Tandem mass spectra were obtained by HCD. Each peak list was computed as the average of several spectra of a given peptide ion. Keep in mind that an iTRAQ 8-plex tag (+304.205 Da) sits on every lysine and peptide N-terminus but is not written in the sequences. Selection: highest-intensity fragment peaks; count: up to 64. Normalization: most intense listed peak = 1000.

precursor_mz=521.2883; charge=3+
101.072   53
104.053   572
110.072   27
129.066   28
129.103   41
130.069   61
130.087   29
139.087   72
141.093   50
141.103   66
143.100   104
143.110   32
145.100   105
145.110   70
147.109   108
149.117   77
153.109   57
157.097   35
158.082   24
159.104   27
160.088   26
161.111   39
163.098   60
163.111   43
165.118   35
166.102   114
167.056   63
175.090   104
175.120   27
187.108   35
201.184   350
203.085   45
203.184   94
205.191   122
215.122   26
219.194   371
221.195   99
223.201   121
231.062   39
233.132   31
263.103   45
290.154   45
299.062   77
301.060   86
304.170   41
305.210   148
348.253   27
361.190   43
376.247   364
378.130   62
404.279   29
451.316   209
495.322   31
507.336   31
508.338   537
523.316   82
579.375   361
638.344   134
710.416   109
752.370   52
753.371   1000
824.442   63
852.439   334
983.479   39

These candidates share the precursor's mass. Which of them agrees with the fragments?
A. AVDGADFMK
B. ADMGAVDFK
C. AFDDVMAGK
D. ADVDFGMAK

Select C (AFDDVMAGK). Ion types: b and y; matched: 2 for A, 2 for B, 10 for C and 4 for D.

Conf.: secure, 99%
Assigned peaks: internal AG-CO at 101.072 | Imm-M at 104.053 | internal AG at 129.066 | internal MA-CO at 175.090 | internal MA at 203.085 | internal DD at 231.062 | internal FD at 263.103 | cleaved tag at 305.210 | a1 at 348.253 | b1 at 376.247 | internal FDD at 378.130 | y1 at 451.316 | a2 at 495.322 | y2 at 508.338 | b2 at 523.316 | y3 at 579.375 | b3 at 638.344 | y4 at 710.416 | b4 at 753.371 | a5 at 824.442 | b5 at 852.439 | b6 at 983.479